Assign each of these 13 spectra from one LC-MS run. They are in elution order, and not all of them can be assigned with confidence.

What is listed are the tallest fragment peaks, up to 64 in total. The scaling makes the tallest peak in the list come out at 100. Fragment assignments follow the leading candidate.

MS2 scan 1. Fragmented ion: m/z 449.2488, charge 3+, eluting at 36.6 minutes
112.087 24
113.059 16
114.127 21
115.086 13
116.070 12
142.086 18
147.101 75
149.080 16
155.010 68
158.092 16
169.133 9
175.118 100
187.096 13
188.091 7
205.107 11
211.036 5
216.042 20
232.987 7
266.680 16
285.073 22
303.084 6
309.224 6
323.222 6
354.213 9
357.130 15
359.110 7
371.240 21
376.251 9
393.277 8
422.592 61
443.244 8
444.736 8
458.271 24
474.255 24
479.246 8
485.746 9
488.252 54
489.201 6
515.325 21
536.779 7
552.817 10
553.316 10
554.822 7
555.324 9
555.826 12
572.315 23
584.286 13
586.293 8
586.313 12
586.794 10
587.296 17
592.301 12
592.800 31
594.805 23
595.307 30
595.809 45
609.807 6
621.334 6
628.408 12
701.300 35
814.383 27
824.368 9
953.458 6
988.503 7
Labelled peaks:
175.118	y1 +R
371.240	y3 +PV
458.271	y4 +S
701.300	y5 +Y(+79.97)
814.383	y6 +I
485.746	y7^2 +R
376.251	b1 +(+304.21)-A
266.680	b2^2 +R
323.222	b3^2 +I
444.736	b4^2 +Y(+79.97)
488.252	b5^2 +S
536.779	b6^2 +P
586.313	b7^2 +V
158.092	y1-NH3
354.213	y3-NH3
953.458	y7-NH3
515.325	b2-NH3
628.408	b3-NH3
479.246	b5-H2O^2
443.244	parent-H2O^3
112.087	immonium R-NH3
216.042	immonium Y(ph)
Peptide call: (+304.21)-ARIY(+79.97)SPVR - 99%
Elemental formula: C51[13C]7H98N15[15N]2O17P | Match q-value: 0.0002 | Protein's organism: Homo sapiens

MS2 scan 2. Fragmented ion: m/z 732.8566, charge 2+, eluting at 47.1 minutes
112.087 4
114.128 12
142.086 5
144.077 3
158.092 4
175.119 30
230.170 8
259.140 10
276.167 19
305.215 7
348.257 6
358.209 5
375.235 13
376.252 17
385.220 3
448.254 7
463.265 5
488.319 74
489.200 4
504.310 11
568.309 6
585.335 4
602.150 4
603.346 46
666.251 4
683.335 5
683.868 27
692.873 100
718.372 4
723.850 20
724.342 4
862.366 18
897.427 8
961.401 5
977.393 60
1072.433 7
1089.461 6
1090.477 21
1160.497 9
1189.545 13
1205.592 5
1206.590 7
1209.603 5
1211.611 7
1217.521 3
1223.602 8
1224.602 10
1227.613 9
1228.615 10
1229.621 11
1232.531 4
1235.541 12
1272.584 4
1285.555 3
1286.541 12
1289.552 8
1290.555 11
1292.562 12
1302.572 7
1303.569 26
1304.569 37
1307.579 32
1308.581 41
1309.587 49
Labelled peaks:
175.119	y1 +R
276.167	y2 +T
375.235	y3 +V
488.319	y4 +I
603.346	y5 +D
718.372	y6 +D
961.401	y7 +Y(+79.97)
1089.461	y8 +Q
376.252	b1 +(+304.21)-A
504.310	b2 +Q
862.366	b4 +Y(+79.97)D
977.393	b5 +D
1090.477	b6 +I
1189.545	b7 +V
158.092	y1-NH3
259.140	y2-NH3
358.209	y3-NH3
585.335	y5-H2O
1072.433	y8-NH3
1272.584	b8-H2O
348.257	a1
683.868	parent-H3PO4^2
723.850	parent-H2O^2
724.342	parent-NH3^2
602.150	int(QY(+79.97)DD)
112.087	immonium R-NH3
305.215	intact tag
Peptide call: (+304.21)-AQY(+79.97)DDIVTR - 99%
Elemental formula: C54[13C]7H99N14[15N]2O23P | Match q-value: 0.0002

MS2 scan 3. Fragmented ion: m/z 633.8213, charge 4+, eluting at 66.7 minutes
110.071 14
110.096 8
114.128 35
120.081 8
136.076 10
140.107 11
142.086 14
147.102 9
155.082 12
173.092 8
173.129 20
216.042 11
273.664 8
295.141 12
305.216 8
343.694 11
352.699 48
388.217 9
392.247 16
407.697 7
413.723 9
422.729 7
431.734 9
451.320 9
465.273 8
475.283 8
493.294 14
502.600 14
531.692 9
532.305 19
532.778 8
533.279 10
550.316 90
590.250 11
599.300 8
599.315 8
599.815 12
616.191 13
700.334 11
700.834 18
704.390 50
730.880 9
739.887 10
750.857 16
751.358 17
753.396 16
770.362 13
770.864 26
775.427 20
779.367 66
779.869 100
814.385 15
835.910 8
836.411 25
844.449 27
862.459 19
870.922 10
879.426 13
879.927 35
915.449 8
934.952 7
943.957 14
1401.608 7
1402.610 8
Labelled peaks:
532.778	y5^2
700.334	y8^2 +GYD
750.857	y9^2 +T
779.367	y10^2 +G
835.910	y11^2 +L
879.426	y12^2 +S
392.247	b1 +(+304.21)-S
493.294	b2 +T
550.316	b3 +G
704.390	b5 +PG
775.427	b6 +A
862.459	b7 +S
770.362	y10-H2O^2
475.283	b2-H2O
532.305	b3-H2O
844.449	b7-H2O
155.082	int(GP)
136.076	immonium Y
216.042	immonium Y(ph)
305.216	intact tag
533.279	y5^2 13C
700.834	y8^2 13C
751.358	y9^2 13C
779.869	y10^2 13C
Peptide call: (+304.21)-STGPGASLGTGYDRK(+304.21)DY(+79.97)V - 95%
Elemental formula: C95[13C]14H173N24[15N]4O38P | Protein's organism: Homo sapiens

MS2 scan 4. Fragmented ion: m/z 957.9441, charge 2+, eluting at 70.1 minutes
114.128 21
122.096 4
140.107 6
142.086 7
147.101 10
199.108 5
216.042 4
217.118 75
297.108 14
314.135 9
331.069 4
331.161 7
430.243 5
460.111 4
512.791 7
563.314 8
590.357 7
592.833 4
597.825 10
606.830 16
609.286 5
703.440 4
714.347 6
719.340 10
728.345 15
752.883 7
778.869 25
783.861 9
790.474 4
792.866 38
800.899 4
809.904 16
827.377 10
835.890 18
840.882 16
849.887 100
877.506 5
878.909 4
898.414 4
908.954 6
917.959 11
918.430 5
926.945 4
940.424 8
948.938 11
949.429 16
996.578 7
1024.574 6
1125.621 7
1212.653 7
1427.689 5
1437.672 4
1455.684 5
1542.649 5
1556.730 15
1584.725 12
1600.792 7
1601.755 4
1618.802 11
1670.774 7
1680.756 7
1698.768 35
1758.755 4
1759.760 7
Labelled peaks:
217.118	y2 +PT
331.161	y3 +N
590.357	b2 +(+304.21)-ER
703.440	b3 +L
790.474	b4 +S
877.506	b5 +S
1024.574	b6 +F
512.791	b6^2
1125.621	b7 +T
563.314	b7^2
1212.653	b8 +S
606.830	b8^2
1455.684	b9 +Y(+79.97)
728.345	b9^2
1584.725	b10 +E
792.866	b10^2
1698.768	b11 +N
849.887	b11^2
898.414	b12^2 +P
199.108	y2-H2O
314.135	y3-NH3
597.825	b8-H2O^2
1437.672	b9-H2O
719.340	b9-H2O^2
783.861	b10-H2O^2
1680.756	b11-H2O
840.882	b11-H2O^2
996.578	a6
1427.689	a9
1556.730	a10
1670.774	a11
908.954	parent-H3PO4^2
948.938	parent-H2O^2
949.429	parent-NH3^2
331.069	int(SY(+79.97))
460.111	int(SY(+79.97)E)
216.042	immonium Y(ph)
Peptide call: (+304.21)-ERLSSFTSY(+79.97)ENPT - 95%
Elemental formula: C74[13C]7H125N18[15N]2O31P | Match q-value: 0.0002 | Protein's organism: Homo sapiens

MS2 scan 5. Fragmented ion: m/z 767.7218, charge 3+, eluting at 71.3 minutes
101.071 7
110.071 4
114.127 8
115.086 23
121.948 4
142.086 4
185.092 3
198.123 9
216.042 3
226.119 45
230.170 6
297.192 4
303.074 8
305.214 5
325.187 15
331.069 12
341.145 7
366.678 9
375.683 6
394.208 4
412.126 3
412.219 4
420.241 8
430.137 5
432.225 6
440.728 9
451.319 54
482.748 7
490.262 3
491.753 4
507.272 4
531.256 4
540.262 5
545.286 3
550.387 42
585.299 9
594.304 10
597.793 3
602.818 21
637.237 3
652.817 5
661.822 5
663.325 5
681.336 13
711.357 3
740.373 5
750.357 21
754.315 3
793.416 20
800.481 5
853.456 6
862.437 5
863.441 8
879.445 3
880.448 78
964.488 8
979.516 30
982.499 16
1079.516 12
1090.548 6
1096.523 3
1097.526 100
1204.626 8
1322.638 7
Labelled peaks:
451.319	y1 +K(+304.21)
550.387	y2 +V
793.416	y3 +Y(+79.97)
880.448	y4 +S
440.728	y4^2
979.516	y5 +V
490.262	y5^2
1204.626	y7 +PQ
602.818	y7^2
420.241	b1 +(+304.21)-D
507.272	b2 +S
594.304	b3 +S
681.336	b4 +S
982.499	b7 +SLT
1097.526	b8 +D
1322.638	b10 +PQ
862.437	y4-H2O
1090.548	y6-NH3
545.286	y6-H2O^2
663.325	b4-H2O
750.357	b5-H2O
863.441	b6-H2O
964.488	b7-H2O
1079.516	b8-H2O
198.123	int(PQ-CO)
226.119	int(PQ)
303.074	int(SY(+79.97)-CO)
325.187	int(PQV)
331.069	int(SY(+79.97))
341.145	int(DPQ)
412.126	int(VSY(+79.97)-H2O)
412.219	int(PQVS)
430.137	int(VSY(+79.97))
754.315	int(PQVSY(+79.97)V)
101.071	immonium Q
216.042	immonium Y(ph)
305.214	intact tag
Peptide call: (+304.21)-DSSSSLTDPQVSY(+79.97)VK(+304.21) - 99%
Elemental formula: C84[13C]14H160N19[15N]4O37P | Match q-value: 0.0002 | Protein's organism: Homo sapiens

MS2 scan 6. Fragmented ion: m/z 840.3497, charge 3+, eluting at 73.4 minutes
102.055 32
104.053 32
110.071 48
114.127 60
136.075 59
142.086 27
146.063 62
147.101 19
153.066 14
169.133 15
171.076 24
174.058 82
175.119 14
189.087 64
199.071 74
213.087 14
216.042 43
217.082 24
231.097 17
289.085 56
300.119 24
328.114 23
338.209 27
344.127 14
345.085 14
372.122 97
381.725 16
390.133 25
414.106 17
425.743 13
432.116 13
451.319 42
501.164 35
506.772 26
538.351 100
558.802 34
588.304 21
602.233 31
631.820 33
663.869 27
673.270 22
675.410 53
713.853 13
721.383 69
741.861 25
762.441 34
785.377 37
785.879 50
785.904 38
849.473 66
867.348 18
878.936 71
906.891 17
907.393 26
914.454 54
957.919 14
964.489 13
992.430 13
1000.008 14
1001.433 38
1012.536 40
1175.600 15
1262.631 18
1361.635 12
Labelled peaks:
451.319	y1 +K(+304.21)
538.351	y2 +S
675.410	y3 +H
338.209	y3^2
762.441	y4 +S
381.725	y4^2
849.473	y5 +S
1012.536	y6 +Y
506.772	y6^2
1175.600	y7 +Y
588.304	y7^2
1262.631	y8 +S
631.820	y8^2
741.861	y10^2 +GY
785.377	y11^2 +S
906.891	y12^2 +Y(+79.97)
174.058	b1 +(+42.01)-M
289.085	b2 +D
390.133	b3 +T
372.122	b3-H2O
501.164	b4-H2O
146.063	a1
171.076	int(ST-H2O)
189.087	int(ST)
199.071	int(DT-H2O)
213.087	int(TE-H2O)
217.082	int(DT)
231.097	int(TE)
345.085	int(TY(+79.97))
414.106	int(STY(+79.97)-H2O)
432.116	int(STY(+79.97))
102.055	immonium E
104.053	immonium M
110.071	immonium H
136.075	immonium Y
216.042	immonium Y(ph)
785.879	y11^2 13C
907.393	y12^2 13C
Peptide call: (+42.01)-MDTESTY(+79.97)SGYSYYSSHSK(+304.21) - 95%
Elemental formula: C100[13C]7H153N22[15N]2O42PS | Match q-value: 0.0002 | Protein's organism: Homo sapiens

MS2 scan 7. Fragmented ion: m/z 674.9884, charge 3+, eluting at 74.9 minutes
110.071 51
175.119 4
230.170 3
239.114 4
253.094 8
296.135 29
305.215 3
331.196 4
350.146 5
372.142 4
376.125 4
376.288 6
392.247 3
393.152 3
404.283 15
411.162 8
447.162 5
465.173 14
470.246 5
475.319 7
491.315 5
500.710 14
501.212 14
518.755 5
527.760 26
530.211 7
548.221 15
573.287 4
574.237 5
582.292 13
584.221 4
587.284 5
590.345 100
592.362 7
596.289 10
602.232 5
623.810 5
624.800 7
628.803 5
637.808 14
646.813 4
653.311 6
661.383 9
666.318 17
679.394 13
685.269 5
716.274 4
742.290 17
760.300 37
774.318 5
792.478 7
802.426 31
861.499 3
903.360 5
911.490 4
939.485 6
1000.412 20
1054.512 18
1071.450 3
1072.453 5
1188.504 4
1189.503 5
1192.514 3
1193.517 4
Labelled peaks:
175.119	y1 +R
774.318	y5
903.360	y6 +E
1000.412	y7 +P
500.710	y7^2
1071.450	y8 +A
392.247	b1 +(+304.21)-S
491.315	b2 +V
592.362	b3 +T
679.394	b4 +S
792.478	b5 +L
661.383	b4-H2O
305.215	intact tag
501.212	y7^2 13C
Peptide call: (+304.21)-SVTSLC(+57.02)APEY(+79.97)ENIR - 90%
Elemental formula: C77[13C]7H137N20[15N]2O31PS | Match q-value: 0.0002 | Protein's organism: Homo sapiens

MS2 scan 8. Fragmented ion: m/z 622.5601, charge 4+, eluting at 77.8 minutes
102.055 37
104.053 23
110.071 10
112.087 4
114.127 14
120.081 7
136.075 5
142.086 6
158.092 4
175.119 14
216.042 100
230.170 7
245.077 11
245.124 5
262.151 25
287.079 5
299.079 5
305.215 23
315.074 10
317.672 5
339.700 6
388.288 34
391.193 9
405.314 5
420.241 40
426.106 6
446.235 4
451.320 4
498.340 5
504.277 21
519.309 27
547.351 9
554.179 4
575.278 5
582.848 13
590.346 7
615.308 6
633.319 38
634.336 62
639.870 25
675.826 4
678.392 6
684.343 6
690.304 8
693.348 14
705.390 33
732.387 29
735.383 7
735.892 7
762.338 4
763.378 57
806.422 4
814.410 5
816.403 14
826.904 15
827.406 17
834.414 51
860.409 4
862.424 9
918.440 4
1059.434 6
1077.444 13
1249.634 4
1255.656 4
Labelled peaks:
175.119	y1 +R
262.151	y2 +S
391.193	y3 +E
504.277	y4 +L
633.319	y5 +E
732.387	y6 +V
582.848	y7^2 +K(+304.21)
639.870	y8^2 +N
705.390	y9^2 +M
826.904	y10^2 +Y(+79.97)
862.424	y11^2 +A
420.241	b1 +(+304.21)-D
519.309	b2 +V
634.336	b3 +D
763.378	b4 +E
834.414	b5 +A
1077.444	b6 +Y(+79.97)
158.092	y1-NH3
245.124	y2-NH3
615.308	y5-H2O
816.403	b5-H2O
1059.434	b6-H2O
918.440	b10-H2O^2
735.383	a4
806.422	a5
245.077	int(DE)
287.079	int(AY(+79.97)-CO)
315.074	int(AY(+79.97))
547.351	int(NK(+304.21))
678.392	int(MNK(+304.21))
102.055	immonium E
104.053	immonium M
112.087	immonium R-NH3
136.075	immonium Y
216.042	immonium Y(ph)
305.215	intact tag
827.406	y10^2 13C
Peptide call: (+304.21)-DVDEAY(+79.97)MNK(+304.21)VELESR at M+1 - 90%
Elemental formula: C91[13C]14H171N22[15N]4O38PS

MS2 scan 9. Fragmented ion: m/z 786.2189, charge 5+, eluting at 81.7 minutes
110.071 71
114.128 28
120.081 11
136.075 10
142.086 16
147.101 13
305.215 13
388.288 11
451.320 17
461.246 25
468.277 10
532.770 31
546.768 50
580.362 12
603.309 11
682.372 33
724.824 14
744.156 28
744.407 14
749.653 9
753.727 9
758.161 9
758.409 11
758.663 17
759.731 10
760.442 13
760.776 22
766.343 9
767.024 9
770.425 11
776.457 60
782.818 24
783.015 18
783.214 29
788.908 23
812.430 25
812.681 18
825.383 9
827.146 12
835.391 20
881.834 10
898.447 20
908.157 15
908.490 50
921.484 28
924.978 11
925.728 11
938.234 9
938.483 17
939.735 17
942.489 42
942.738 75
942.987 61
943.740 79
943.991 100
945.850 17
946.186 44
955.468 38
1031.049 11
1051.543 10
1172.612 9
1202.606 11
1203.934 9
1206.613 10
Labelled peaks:
451.320	y1 +K(+304.21)
776.457	y4 +PNN
760.442	y14^3
827.146	y16^3 +TV
908.157	y17^3 +Y(+79.97)
945.850	y18^3 +L
468.277	b1 +(+304.21)-Y
682.372	b3 +VD
898.447	b5 +SE
955.468	b6 +G
546.768	b7^2 +H
603.309	b8^2 +L
724.824	b9^2 +Y(+79.97)
766.343	b10-H2O^2
782.818	parent-NH3^5
110.071	immonium H
136.075	immonium Y
305.215	intact tag
760.776	y14^3 13C
783.015	parent-NH3^5 13C
783.214	parent-NH3^5 13C2
946.186	y18^3 13C
Peptide call: (+304.21)-YVDSEGHLY(+79.97)TVPIREQGNIYK(+304.21)PNNK(+304.21) - 85%; or (+304.21)-YVDSEGHLYTVPIREQGNIY(+79.97)K(+304.21)PNNK(+304.21) - 5%
The fragments leave the site open.
Elemental formula: C155[13C]21H276N39[15N]6O53P | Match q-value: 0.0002 | Protein's organism: Homo sapiens

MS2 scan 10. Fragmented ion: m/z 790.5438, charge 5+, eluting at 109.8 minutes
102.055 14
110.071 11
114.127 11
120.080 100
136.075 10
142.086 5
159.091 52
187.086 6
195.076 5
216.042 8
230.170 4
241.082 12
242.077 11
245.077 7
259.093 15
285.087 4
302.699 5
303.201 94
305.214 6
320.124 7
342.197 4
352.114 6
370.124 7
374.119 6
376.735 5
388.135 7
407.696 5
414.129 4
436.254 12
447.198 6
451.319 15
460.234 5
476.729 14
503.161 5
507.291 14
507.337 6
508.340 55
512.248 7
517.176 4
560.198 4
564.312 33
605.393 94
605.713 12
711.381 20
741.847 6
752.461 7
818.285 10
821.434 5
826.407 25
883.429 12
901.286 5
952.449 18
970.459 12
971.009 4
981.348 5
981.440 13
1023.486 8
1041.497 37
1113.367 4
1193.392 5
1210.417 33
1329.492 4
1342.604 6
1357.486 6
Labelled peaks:
451.319	y1 +K(+304.21)
508.340	y2 +G
605.393	y3 +P
303.201	y3^2
752.461	y4 +F
376.735	y4^2
981.440	y13^2
436.254	b1 +(+304.21)-M
507.291	b2 +A
564.312	b3 +G
711.381	b4 +F
826.407	b5 +D
883.429	b6 +G
970.459	b7 +S
1041.497	b8 +A
1342.604	b10 +WD
952.449	b7-H2O
1023.486	b8-H2O
241.082	int(EE-H2O)
245.077	int(DE)
259.093	int(EE)
320.124	int(GFD)
370.124	int(EEE-H2O)
374.119	int(DEE)
388.135	int(EEE)
447.198	int(PPDH)
503.161	int(DEEE)
517.176	int(EEEE)
560.198	int(WDEE)
102.055	immonium E
110.071	immonium H
120.080	immonium F
136.075	immonium Y
159.091	immonium W
216.042	immonium Y(ph)
305.214	intact tag
Peptide call: (+304.21)-MAGFDGSAWDEEEEEPPDHQYY(+79.97)NDFPGK(+304.21) - 55%; or (+304.21)-MAGFDGSAWDEEEEEPPDHQY(+79.97)YNDFPGK(+304.21) - 40%
The fragments leave the site open.
Protein's organism: Homo sapiens

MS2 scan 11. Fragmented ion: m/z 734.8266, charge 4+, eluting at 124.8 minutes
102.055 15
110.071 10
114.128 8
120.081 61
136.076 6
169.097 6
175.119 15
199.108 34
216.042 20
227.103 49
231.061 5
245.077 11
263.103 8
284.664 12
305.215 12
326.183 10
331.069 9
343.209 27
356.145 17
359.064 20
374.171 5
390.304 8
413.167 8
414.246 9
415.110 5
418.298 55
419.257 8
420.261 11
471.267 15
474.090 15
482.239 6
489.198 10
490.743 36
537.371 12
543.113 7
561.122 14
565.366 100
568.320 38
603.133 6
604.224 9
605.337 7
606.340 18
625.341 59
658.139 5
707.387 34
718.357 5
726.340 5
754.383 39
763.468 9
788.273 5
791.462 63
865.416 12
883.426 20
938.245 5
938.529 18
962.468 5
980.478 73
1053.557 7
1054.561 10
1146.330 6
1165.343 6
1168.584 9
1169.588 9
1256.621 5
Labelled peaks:
175.119	y1 +R
343.209	y3 +PA
414.246	y4 +A
471.267	y5 +G
568.320	y6 +P
284.664	y6^2
625.341	y7 +G
754.383	y8 +E
883.426	y9 +E
980.478	y10 +P
490.743	y10^2
418.298	b1 +(+304.21)-L
565.366	b2 +F
791.462	b4 +PE
938.529	b5 +F
1053.557	b6 +D
1168.584	b7 +D
326.183	y3-NH3
865.416	y9-H2O
962.468	y10-H2O
390.304	a1
537.371	a2
763.468	a4
169.097	int(AP)
199.108	int(PE-CO)
227.103	int(PE)
231.061	int(DD)
245.077	int(DE)
263.103	int(FD)
331.069	int(DY(+79.97)-CO)
356.145	int(PEE)
359.064	int(DY(+79.97))
374.171	int(FPE)
413.167	int(PEEG)
474.090	int(DY(+79.97)D)
489.198	int(PEFD)
561.122	int(DSDY(+79.97))
603.133	int(DY(+79.97)DE)
604.224	int(PEFDD)
102.055	immonium E
120.081	immonium F
136.076	immonium Y
216.042	immonium Y(ph)
305.215	intact tag
1169.588	b7 13C
Peptide call: (+304.21)-LFPEFDDSDY(+79.97)DEVPEEGPGAPAR - 80%; or (+304.21)-LFPEFDDS(+79.97)DYDEVPEEGPGAPAR - 20%
The fragments leave the site open.
Protein's organism: Homo sapiens

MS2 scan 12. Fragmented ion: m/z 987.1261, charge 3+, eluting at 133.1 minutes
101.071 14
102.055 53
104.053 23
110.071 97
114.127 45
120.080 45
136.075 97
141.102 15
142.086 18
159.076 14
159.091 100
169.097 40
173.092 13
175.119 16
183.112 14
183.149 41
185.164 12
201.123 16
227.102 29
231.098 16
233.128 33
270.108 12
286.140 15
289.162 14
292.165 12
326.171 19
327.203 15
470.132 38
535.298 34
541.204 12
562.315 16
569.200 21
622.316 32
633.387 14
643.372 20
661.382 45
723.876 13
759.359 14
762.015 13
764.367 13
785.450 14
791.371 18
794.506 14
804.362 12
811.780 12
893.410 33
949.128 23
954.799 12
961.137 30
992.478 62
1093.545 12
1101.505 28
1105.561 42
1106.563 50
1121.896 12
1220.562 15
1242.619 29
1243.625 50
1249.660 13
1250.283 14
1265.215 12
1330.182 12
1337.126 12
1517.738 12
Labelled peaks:
175.119	y1 +R
289.162	y3 +GG
535.298	y5 +FV
764.367	y7 +ND
893.410	y8 +E
992.478	y9 +V
1105.561	y10 +L
1242.619	y11 +H
759.359	b4
562.315	b3-H3PO4
661.382	b4-H3PO4
326.171	int(VPE)
470.132	int(PEY(+79.97))
569.200	int(VPEY(+79.97))
102.055	immonium E
110.071	immonium H
120.080	immonium F
136.075	immonium Y
1106.563	y10 13C
Peptide call: (+304.21)-TSS(+79.97)VPEY(+79.97)VYNLHLVENDFVGGR - 30%; or (+304.21)-TS(+79.97)SVPEY(+79.97)VYNLHLVENDFVGGR - 30%; or (+304.21)-T(+79.97)SSVPEY(+79.97)VYNLHLVENDFVGGR - 10%; or (+304.21)-TSS(+79.97)VPEYVY(+79.97)NLHLVENDFVGGR - 5%
The fragments leave the site open.

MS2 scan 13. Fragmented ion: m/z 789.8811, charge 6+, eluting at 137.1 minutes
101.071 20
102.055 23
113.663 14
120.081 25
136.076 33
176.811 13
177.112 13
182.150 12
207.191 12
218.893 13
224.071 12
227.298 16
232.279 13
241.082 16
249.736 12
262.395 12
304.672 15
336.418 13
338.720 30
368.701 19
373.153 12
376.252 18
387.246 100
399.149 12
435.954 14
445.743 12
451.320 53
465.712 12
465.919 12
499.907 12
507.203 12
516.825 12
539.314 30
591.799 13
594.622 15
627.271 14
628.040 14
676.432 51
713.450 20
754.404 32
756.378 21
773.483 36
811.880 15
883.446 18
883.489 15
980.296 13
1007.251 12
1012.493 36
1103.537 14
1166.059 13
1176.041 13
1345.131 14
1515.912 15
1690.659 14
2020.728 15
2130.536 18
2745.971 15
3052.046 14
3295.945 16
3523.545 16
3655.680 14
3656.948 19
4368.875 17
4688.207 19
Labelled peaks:
451.320	y1 +K(+304.21)
676.432	y3 +PQ
338.720	y3^2
773.483	y4 +P
387.246	y4^2
376.252	b1 +(+304.21)-A
539.314	b2 +Y
754.404	b4 +SQ
883.446	b5 +E
1012.493	b6 +E
101.071	immonium Q
102.055	immonium E
120.081	immonium F
136.076	immonium Y
Peptide call: (+304.21)-AYSQEEITQGFEETGDTLYAPY(+79.97)STHFQLQNQPPQK(+304.21) - 20%; or (+304.21)-AYSQEEITQGFEETGDTLY(+79.97)APYSTHFQLQNQPPQK(+304.21) - 15%; or (+304.21)-AYSQEEIT(+79.97)QGFEETGDTLYAPYSTHFQLQNQPPQK(+304.21) - 5%
The fragments leave the site open.

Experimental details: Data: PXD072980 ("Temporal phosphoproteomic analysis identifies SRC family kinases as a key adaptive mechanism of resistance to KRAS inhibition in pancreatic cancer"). Sample origin: Homo sapiens. The study asks how KRAS-mutant pancreatic cancer cells adapt to (K)RAS inhibitors, using temporal phosphotyrosine profiling after treatment of cell lines and patient-derived models. Treatment time points are multiplexed with TMT, so each run holds several conditions of one model. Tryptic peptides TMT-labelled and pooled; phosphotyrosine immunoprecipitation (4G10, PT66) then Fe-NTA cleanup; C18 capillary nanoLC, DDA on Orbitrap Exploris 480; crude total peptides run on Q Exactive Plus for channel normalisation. Digested with trypsin. Mass spectrometer: Orbitrap Exploris 480. Fragmentation method: HCD.